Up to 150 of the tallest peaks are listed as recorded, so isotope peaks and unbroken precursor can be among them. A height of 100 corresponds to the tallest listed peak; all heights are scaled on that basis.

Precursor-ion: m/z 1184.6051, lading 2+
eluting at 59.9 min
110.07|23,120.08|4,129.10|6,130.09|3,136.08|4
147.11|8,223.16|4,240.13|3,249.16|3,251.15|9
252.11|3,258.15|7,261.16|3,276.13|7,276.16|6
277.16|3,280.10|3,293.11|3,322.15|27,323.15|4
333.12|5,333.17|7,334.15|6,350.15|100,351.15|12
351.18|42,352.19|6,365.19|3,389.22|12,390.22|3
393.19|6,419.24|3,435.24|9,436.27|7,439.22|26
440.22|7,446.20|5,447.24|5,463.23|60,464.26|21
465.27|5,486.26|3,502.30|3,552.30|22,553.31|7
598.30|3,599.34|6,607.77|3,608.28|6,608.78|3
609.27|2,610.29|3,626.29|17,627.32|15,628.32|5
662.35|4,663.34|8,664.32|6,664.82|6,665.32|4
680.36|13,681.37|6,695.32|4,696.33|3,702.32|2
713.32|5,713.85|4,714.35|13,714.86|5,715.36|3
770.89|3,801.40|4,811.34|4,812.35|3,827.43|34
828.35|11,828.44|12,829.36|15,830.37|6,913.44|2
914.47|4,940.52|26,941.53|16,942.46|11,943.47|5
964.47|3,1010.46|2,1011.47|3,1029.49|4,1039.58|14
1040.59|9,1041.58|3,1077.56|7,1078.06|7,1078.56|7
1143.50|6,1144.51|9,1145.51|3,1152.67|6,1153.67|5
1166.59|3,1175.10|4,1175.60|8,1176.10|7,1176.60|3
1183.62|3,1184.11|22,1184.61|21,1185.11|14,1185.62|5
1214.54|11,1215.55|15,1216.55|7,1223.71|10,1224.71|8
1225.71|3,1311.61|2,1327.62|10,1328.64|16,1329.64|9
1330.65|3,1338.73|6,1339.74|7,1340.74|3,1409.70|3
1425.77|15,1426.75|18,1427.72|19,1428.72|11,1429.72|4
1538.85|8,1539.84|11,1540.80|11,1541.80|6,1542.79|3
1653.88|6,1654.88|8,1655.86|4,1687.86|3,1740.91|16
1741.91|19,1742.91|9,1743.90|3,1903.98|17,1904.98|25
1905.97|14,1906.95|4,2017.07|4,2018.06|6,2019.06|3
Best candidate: VNHLYSDLSDALVIFQLYEK at M+1
ID confidence: probable
Modifications: none; Chemical formula: C110H167N25O33; Precursor neutral mass: 2367.196 Da (M+1 peak); Residues whose order the peaks leave open: V1-N2
Annotation: 110.07 = H immonium; 120.08 = F immonium; 129.10 = y1-H2O; 130.09 = y1-NH3; 136.08 = Y immonium; 147.11 = y1; 223.16 = HL-CO internal; 251.15 = HL internal; 252.11 = NH internal; 258.15 = y2-H2O; 261.16 = IF internal; 276.13 = FQ internal; 276.16 = y2; 293.11 = YE internal; 333.17 = b3-H2O; 334.15 = b3-NH3; 351.18 = b3; 365.19 = NHL internal; 389.22 = IFQ internal; 390.22 = IFQ internal isotope; 439.22 = y3; 440.22 = y3 isotope; 447.24 = b4-NH3; 464.26 = b4; 502.30 = IFQL internal; 552.30 = y4; 553.31 = y4 isotope; 608.28 = b11++; 608.78 = b11++ isotope; 610.29 = b5-NH3; 662.35 = y5-H2O; 663.34 = y5-NH3; 664.82 = b12++; 665.32 = b12++ isotope; 680.36 = y5; 681.37 = y5 isotope; 714.35 = b6; 715.36 = b6 isotope; 827.43 = y6; 828.44 = y6 isotope; 914.47 = a8; 940.52 = y7; 942.46 = b8; 943.47 = b8 isotope; 1029.49 = b9; 1039.58 = y8; 1040.59 = y8 isotope; 1041.58 = y8 2nd isotope; 1077.56 = y18++; 1078.06 = y18++ isotope; 1078.56 = y18++ 2nd isotope; 1152.67 = y9; 1153.67 = y9 isotope; 1175.10 = parent-H2O++; 1175.60 = parent-NH3++; 1176.10 = parent-NH3++ isotope; 1176.60 = parent-NH3++ 2nd isotope; 1184.11 = parent++; 1184.61 = parent++ isotope; 1185.11 = parent++ 2nd isotope; 1185.62 = parent++ 3rd isotope; 1215.55 = b11; 1216.55 = b11 isotope; 1223.71 = y10; 1224.71 = y10 isotope; 1225.71 = y10 2nd isotope; 1311.61 = b12-NH3; 1328.64 = b12; 1329.64 = b12 isotope; 1330.65 = b12 2nd isotope; 1338.73 = y11; 1339.74 = y11 isotope; 1340.74 = y11 2nd isotope; 1409.70 = b13-H2O; 1425.77 = y12; 1427.72 = b13; 1428.72 = b13 isotope; 1429.72 = b13 2nd isotope; 1538.85 = y13; 1539.84 = y13 isotope; 1540.80 = b14; 1541.80 = b14 isotope; 1542.79 = b14 2nd isotope; 1653.88 = y14; 1654.88 = y14 isotope; 1687.86 = b15; 1740.91 = y15; 1741.91 = y15 isotope; 1742.91 = y15 2nd isotope; 1743.90 = y15 3rd isotope; 1903.98 = y16; 1904.98 = y16 isotope; 1905.97 = y16 2nd isotope; 2017.07 = y17; 2018.06 = y17 isotope; 2019.06 = y17 2nd isotope

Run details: Sample organism: Homo sapiens. Enzymatic digestion was performed using trypsin. Peptide fragmentation: HCD.